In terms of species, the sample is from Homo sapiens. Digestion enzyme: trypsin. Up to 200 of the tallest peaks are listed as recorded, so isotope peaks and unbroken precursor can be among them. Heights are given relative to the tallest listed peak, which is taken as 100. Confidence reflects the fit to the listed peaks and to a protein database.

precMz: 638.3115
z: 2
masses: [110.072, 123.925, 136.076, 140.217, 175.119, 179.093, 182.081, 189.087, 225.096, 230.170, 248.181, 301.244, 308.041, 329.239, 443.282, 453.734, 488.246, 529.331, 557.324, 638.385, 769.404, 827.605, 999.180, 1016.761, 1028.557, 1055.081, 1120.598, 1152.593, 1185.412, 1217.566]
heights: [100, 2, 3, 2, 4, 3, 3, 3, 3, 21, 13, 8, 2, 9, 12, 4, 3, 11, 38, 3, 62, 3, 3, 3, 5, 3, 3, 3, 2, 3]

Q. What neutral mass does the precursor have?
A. From (m/z − 1.00728) × 2 we get 1274.608 Da.

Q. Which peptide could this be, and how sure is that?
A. (+229.16)-VNNPDHSTY
Estimated confidence: 98%

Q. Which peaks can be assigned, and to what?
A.
110.072  immonium H
136.076  immonium Y
182.081  y(1)
189.087  int ST
225.096  int HS
230.170  whole tag
301.244  a(1)
329.239  b(1)
443.282  b(2)
453.734  b(6)^2+
488.246  b(7)-H2O^2+
529.331  a(3)
557.324  b(3)
769.404  b(5)